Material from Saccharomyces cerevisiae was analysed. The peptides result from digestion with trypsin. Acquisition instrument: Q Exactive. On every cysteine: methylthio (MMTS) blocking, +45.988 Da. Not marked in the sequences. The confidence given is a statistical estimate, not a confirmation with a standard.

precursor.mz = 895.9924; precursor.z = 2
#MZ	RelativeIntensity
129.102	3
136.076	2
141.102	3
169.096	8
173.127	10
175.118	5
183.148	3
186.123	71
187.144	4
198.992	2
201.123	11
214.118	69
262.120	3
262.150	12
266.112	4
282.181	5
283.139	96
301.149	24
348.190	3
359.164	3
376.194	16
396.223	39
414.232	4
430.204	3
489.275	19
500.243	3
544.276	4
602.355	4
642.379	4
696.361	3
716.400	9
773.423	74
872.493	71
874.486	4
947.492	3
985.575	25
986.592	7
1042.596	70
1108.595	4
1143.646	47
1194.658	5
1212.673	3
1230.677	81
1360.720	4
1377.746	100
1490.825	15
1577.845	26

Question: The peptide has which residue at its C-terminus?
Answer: Arginine, i.e. R.

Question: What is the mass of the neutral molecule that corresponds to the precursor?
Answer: Using (m/z − 1.00728) × 2, the mass is 1789.970 Da.

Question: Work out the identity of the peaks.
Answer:
| m/z | ion |
|---|---|
| 175.118 | y1+ +R |
| 262.150 | y2+ +S |
| 376.194 | y3+ +N |
| 489.275 | y4+ +L |
| 602.355 | y5+ +I |
| 716.400 | y6+ +N |
| 773.423 | y7+ +G |
| 872.493 | y8+ +V |
| 985.575 | y9+ +I |
| 1042.596 | y10+ +G |
| 1143.646 | y11+ +T |
| 1230.677 | y12+ +S |
| 1377.746 | y13+ +F |
| 1490.825 | y14+ +I |
| 1577.845 | y15+ +S |
| 214.118 | b2+ +NV |
| 301.149 | b3+ +S |
| 414.232 | b4+ +I |
| 359.164 | y3-NH3+ |
| 1212.673 | y12-H2O+ |
| 1360.720 | y13-NH3+ |
| 283.139 | b3-H2O+ |
| 396.223 | b4-H2O+ |
| 544.276 | b5-NH3+ |
| 186.123 | a2+ |
| 173.127 | int SI-CO |
| 201.123 | int SI |
| 348.190 | int SIF |

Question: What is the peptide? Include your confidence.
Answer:
1. NVSIFSTGIVGNILNSR (prob. 0.99)

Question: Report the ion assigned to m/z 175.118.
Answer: You are looking at y1+ at m/z 175.118, which corresponds to the last residue (R), charge 1+.

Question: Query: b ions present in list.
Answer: b2, b3 and b4.

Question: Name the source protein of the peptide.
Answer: Protein SOP4 (SOP4, P39543), residues 170 to 186.

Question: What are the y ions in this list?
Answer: y1, y2, y3, y4, y5, y6, y7, y8, y9, y10, y11, y12, y13, y14 and y15.